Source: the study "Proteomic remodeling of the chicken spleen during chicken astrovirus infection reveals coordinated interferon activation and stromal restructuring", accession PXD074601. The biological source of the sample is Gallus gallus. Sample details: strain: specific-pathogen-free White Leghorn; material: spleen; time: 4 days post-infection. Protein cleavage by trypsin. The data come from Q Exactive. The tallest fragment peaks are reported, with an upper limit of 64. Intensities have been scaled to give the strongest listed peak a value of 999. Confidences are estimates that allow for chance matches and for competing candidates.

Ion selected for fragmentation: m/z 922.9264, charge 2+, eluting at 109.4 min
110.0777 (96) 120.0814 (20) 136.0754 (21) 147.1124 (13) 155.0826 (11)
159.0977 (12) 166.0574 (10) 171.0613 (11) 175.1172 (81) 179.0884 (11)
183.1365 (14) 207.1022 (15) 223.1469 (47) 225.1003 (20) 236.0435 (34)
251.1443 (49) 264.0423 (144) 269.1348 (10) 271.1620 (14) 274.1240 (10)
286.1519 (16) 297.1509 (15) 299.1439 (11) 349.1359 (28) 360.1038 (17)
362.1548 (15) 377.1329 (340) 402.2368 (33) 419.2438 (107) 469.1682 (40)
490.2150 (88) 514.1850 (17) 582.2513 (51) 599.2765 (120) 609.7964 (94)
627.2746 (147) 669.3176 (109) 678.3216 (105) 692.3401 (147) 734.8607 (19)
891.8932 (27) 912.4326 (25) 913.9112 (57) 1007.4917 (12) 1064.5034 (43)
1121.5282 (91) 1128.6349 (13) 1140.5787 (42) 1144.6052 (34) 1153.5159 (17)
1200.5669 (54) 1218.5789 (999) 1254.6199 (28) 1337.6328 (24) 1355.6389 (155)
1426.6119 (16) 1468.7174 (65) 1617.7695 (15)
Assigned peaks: 175.1172: y1 +R, 419.2438: y3 +ML, 692.3401: y6 +ASD, 1007.4917: y9 +SLD, 1064.5034: y10 +G, 1121.5282: y11 +G, 1218.5789: y12 +P, 609.7964: y12(2+), 1355.6389: y13 +H, 678.3216: y13(2+), 1468.7174: y14 +L, 734.8607: y14(2+), 377.1329: b3 +NC(+45.99)I, 490.2150: b4 +L, 627.2746: b5 +H, 1153.5159: b11, 1426.6119: b14 +ASD, 1200.5669: y12-18, 1337.6328: y13-18, 669.3176: y13-18(2+), 360.1038: b3-17, 349.1359: a3, 599.2765: a5, 913.9112: precursor-18(2+), 155.0826: internal-PG
Peptide: NC(+45.99)ILHPGGSLDASDMLR, probability 0.99
Error: +0.2 ppm; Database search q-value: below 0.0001; Source protein: Thimet oligopeptidase (THOP1, A0A8V1A9D7); Species: Gallus gallus